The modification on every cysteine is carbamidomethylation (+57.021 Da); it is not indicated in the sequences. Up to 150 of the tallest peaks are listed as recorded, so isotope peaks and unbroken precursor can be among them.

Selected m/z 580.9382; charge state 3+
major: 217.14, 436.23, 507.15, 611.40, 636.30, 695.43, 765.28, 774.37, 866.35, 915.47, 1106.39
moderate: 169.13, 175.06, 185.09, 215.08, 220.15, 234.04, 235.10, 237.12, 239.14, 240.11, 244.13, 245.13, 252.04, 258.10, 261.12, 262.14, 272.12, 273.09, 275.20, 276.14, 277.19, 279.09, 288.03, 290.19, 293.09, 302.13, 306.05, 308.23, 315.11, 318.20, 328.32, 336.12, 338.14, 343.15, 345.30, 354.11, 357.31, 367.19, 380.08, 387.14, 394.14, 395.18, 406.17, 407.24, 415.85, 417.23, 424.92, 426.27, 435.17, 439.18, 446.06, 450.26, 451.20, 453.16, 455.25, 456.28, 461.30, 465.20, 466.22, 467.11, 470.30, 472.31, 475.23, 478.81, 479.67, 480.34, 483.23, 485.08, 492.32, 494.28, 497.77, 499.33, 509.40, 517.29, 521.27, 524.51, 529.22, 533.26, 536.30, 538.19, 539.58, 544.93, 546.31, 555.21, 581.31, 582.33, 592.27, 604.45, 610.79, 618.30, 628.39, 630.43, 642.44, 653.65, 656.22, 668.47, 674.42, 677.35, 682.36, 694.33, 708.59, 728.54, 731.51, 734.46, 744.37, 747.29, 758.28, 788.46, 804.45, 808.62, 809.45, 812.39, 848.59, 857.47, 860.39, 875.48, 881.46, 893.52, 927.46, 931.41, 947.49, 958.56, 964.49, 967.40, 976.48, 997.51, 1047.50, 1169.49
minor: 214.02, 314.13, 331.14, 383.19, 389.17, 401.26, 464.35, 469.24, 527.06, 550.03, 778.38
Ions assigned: 276.14 (y2+ +EK) | 436.23 (y3+ +C) | 507.15 (y4+ +A) | 636.30 (y5+ +E) | 765.28 (y6+ +E) | 866.35 (y7+ +T) | 967.40 (y8+ +T) | 237.12 (b2+ +HV) | 308.23 (b3+ +A) | 455.25 (b4+ +F) | 611.40 (b6+ +VG) | 774.37 (b7+ +Y) | 875.48 (b8+ +T) | 976.48 (b9+ +T) | 258.10 (y2-H2O+) | 747.29 (y6-H2O+) | 290.19 (b3-H2O+) | 536.30 (b5-H2O+)
Rank 1: HVAFVGYTTEEACEK
Estimated probability: 99%
Close rivals: none in contention
Modified residues: only the fixed ones; Chemical formula: C76H113N19O26S; Calculated mass: 1739.7825 Da; Precursor mass error: +5.9 ppm; Matched intensity: 27%; Bonds covered: 11 of 14; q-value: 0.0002; Protein match: RNA-binding_protein_putative/GeneDB:LmjF.27.2100 (LDHU3_27.3100, A0A6J8FGH2); Residues whose order the peaks leave open: H1-V2, V5-G6, E14-K15

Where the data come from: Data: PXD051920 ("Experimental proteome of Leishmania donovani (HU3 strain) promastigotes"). Sample species: Leishmania donovani. Sample conditions: strain: HU3; material: promastigote cells; time: mid-logarithmic growth phase; medium: RPMI with 10% fetal bovine serum and hemin. Cleaved with trypsin. Instrument | LTQ Orbitrap Velos. Expect fragment mass errors of up to 0.5 m/z.